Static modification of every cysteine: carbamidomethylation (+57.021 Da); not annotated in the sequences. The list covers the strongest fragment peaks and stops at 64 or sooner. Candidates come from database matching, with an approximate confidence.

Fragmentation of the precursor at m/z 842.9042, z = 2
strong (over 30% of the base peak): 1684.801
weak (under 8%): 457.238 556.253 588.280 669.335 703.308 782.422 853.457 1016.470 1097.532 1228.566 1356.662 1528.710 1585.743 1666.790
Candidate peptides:
* VGGDKMDEAIISYMR: 99%
PTMs: none | Precursor error: -1.3 ppm | Intensity explained: 98% | Bonds covered: 10 of 14 | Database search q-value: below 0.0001 | Order not fixed by the main ion series: G3-D4, S12-R15
Labelled peaks: 457.238 (b5); 556.253 (y4); 588.280 (b6); 669.335 (y5); 703.308 (b7); 782.422 (y6); 853.457 (y7); 1016.470 (b10); 1097.532 (y9); 1228.566 (y10); 1356.662 (y11); 1528.710 (y13); 1585.743 (y14); 1684.801 (p)

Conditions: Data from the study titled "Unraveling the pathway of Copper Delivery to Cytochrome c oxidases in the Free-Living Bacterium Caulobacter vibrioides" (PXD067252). Sample: Caulobacter vibrioides NA1000. Conditions of this sample: strain: NA1000; material: whole cells. The protease here was trypsin. The instrument in this experiment was timsTOF Pro.